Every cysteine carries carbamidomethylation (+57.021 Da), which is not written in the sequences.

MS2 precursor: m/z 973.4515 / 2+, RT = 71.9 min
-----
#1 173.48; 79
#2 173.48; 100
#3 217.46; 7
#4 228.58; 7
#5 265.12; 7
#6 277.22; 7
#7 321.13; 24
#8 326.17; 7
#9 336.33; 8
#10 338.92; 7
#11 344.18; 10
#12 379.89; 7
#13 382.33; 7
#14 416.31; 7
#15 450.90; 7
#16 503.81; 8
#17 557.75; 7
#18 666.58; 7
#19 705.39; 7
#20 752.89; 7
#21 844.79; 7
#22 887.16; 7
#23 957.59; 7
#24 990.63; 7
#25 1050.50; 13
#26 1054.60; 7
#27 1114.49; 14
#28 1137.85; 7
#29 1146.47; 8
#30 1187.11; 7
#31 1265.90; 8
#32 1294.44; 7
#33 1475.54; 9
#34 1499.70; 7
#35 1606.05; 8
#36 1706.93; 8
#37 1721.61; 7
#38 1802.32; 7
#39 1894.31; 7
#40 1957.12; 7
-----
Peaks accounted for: [(326.17, "b3-H2O"), (344.18, "b3"), (557.75, "y9 2+"), (1050.50, "y9-CH4SO"), (1114.49, "y9")]
Match: ELTYEPVPYM(+15.99)QEM(+15.99)VGK (tentative)
Measured neutral mass: 1944.888 Da

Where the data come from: organism=Chlamydomonas reinhardtii. Conditions of this sample: material: soluble secretome of mating gametes; extract: SDS-PAGE gel slice, tryptic digest. Proteins were proteolysed with trypsin. Tandem mass spectra were obtained on Orbitrap Fusion by means of HCD fragmentation.